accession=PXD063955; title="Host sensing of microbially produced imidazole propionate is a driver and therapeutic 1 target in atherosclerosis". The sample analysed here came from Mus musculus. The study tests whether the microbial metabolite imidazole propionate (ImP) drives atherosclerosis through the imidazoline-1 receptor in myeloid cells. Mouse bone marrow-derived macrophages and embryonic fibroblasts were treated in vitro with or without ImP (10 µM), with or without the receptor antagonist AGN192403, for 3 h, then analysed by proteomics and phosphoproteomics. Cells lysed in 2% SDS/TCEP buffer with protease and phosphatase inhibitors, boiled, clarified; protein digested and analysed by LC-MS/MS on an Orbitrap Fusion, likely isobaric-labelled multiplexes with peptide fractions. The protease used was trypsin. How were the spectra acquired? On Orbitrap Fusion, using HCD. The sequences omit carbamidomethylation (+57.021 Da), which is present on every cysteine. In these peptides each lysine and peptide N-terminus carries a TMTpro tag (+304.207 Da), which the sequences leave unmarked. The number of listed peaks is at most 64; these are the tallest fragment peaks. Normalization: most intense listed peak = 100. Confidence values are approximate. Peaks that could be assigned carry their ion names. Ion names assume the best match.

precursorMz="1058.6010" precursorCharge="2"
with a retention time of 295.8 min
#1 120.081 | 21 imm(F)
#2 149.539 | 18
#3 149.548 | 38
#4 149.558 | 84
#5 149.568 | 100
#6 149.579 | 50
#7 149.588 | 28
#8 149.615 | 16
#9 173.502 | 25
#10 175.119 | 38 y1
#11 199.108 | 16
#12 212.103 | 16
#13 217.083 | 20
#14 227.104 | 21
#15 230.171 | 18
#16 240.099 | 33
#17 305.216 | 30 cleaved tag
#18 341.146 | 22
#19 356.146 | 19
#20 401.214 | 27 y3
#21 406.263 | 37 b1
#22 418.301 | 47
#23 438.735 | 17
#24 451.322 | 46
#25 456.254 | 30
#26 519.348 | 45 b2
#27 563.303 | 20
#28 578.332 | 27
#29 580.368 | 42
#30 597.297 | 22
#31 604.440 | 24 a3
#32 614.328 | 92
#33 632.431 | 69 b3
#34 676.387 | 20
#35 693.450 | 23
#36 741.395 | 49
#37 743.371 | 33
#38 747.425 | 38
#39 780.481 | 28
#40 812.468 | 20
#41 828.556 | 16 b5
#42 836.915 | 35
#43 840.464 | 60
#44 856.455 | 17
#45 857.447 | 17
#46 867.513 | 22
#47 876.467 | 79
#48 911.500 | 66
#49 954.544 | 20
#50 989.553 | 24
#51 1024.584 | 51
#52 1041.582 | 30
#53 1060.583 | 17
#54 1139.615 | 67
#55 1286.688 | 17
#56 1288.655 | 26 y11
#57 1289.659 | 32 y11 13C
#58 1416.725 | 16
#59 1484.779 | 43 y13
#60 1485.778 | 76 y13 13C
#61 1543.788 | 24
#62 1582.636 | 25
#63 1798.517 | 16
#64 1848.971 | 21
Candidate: TLLPVPTFENVSIPER
Probability correct: 90%
Chemical formula: C91[13C]7H159N21[15N]2O28 | Calculated monoisotopic mass: 2115.1900 Da | Precursor mass error: -1.2 ppm | Share of listed intensity explained: 22% | Backbone bonds with an ion: 6 of 15 | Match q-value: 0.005 | Protein: Large ribosomal subunit protein uL16m (Mrpl16, Q99N93) | Protein positions: 32-47 | Observed mass: 2115.187 Da | Residues whose order the peaks leave open: P4-V5, P6-I13, P14-E15
Another precursor seems to contribute: LCYVALDFEQEM(ox)ATAASSSSLEK/3 at m/z 1058.87, with y1 451.322, b2 578.332, y2 580.368, y3 693.450, b3 741.395, y4 780.481, b4 840.464, y5 867.513, b5 911.500, y6 954.544, b6 1024.584, y7 1041.582, b7 1139.615, b8 1286.688, b10 1543.788